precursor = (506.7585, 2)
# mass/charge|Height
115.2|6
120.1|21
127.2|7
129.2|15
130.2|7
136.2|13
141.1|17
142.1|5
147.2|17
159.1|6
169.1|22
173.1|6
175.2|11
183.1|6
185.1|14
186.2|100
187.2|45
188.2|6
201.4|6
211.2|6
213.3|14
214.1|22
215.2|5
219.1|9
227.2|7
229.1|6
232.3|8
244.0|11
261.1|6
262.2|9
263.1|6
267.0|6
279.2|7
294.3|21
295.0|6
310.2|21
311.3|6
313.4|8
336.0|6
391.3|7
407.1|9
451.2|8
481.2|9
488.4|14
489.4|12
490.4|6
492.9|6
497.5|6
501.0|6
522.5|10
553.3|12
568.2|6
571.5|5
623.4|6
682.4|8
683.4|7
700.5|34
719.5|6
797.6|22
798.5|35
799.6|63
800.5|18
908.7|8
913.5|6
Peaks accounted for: 147.2: y1+ +K, 310.2: y2+ +Y, 553.3: y4+ +NE, 700.5: y5+ +F, 799.6: y6+ +V, 214.1: b2+ +NV, 313.4: b3+ +V, 129.2: y1-H2O+, 682.4: y5-H2O+, 186.2: a2+, 120.1: Imm-F, 136.2: Imm-Y, 800.5: y6+ isotope
Peptide call: NVVFNEYK - 0.98
Modifications: none | Elemental formula: C47H69N11O14 | Theoretical neutral mass: 1011.5025 Da | Mass error: -0.1 ppm | Intensity explained: 41% | Bonds covered: 5 of 7 | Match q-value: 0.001 | Order taken from the database: N1-V2, N5-E6

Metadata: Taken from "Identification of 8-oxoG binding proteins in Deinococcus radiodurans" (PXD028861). organism=Deinococcus radiodurans R1 = ATCC 13939 = DSM 20539. Sample details: strain: R1 (ATCC 13939); material: whole-cell lysate; genotype: wild type; treatment: 8-oxoG-modified RNA bait; medium: TGY; time: harvested at OD600 0.8; extract: RNA affinity pull-down eluate. Cleavage enzyme: trypsin. Precursor fragmentation: HCD. Fragment tolerance: 0.5 m/z.